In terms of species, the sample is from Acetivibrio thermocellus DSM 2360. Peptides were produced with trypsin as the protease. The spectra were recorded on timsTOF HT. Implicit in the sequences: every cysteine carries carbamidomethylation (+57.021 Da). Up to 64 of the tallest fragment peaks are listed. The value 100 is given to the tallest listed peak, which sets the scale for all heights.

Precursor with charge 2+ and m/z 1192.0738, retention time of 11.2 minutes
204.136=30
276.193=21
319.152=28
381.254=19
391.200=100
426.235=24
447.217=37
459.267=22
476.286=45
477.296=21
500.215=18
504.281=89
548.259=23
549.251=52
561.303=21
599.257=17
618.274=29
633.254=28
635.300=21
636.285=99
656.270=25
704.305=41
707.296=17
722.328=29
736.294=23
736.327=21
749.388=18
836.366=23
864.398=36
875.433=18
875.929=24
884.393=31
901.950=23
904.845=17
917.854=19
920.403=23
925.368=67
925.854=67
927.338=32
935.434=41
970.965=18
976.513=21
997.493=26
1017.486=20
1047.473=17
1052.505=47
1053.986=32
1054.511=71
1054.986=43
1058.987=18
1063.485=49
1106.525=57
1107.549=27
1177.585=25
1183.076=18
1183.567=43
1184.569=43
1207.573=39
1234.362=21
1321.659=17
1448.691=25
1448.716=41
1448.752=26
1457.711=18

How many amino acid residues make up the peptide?
A total of 21 residues.

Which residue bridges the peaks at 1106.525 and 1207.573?
The peaks are 101.048 apart, matching threonine (T) with residue mass 101.048.

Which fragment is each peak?
204.136 -> y2 +GK; 549.251 -> y5 +TEN[+0.9840]; 636.285 -> y6 +S; 864.398 -> y8 +DI; 1106.525 -> y10 +EL; 1207.573 -> y11 +T; 1448.716 -> y13 +QI; 1053.986 -> y19(2+); 391.200 -> b3 +YIN; 504.281 -> b4 +I; 561.303 -> b5 +G; 836.366 -> b7 +CD; 935.434 -> b8 +V; 1063.485 -> b9 +Q; 618.274 -> y6-18; 704.305 -> b6-17; 476.286 -> a4; 1183.076 -> parent-18(2+); 1183.567 -> parent-17(2+)

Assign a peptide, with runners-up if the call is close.
* YINIGCDVQITELDISTEN[+0.9840]GK, 0.85

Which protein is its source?
Beta-xylanase (Cthe_0912, A3DDW7), residues 449 to 469.

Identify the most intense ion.
The ion observed at m/z 391.200 is b3. It represents the first 3 residues (YIN), charge 1+.